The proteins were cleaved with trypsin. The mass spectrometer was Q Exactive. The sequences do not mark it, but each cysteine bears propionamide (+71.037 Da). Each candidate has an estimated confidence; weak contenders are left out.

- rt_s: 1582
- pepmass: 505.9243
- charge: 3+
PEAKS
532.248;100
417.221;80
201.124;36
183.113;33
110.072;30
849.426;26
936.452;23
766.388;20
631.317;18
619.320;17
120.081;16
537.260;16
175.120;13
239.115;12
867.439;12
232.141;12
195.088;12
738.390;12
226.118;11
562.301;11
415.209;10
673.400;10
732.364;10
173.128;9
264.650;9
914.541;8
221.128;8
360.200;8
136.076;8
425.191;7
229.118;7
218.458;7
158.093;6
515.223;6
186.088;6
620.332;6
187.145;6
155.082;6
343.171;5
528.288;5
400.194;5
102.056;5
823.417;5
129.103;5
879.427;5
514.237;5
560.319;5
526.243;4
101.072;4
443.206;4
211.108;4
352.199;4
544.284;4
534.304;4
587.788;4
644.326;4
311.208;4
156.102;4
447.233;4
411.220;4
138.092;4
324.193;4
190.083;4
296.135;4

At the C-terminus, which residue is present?
R = arginine.

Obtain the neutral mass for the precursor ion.
The m/z less the proton mass (1.00728), all multiplied by 3, is 1514.751 Da.

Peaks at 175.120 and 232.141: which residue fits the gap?
The observed gap, 57.021, agrees with the residue mass of glycine (G), 57.021.

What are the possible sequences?
EVLTHGFTVDGQGR
Assignment confidence: almost certain, 99%

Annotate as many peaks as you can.
mz,ion
175.120,y1
232.141,y2
360.200,y3
417.221,y4
532.248,y5
631.317,y6
732.364,y7
879.427,y8
936.452,y9
537.260,y10^2
587.788,y11^2
644.326,y12^2
229.118,b2
158.093,y1-NH3
343.171,y3-NH3
400.194,y4-NH3
514.237,y5-H2O
515.223,y5-NH3
211.108,b2-H2O
324.193,b3-H2O
562.301,b5-H2O
619.320,b6-H2O
766.388,b7-H2O
867.439,b8-H2O
102.056,a1
201.124,a2
186.088,int GQ
195.088,int HG
239.115,int TH
296.135,int THG
352.199,int LTH
443.206,int THGF
101.072,imm Q
110.072,imm H
120.081,imm F

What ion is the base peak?
The peak at m/z 532.248 is assigned to y5, which represents the last 5 residues (DGQGR), charge 1+.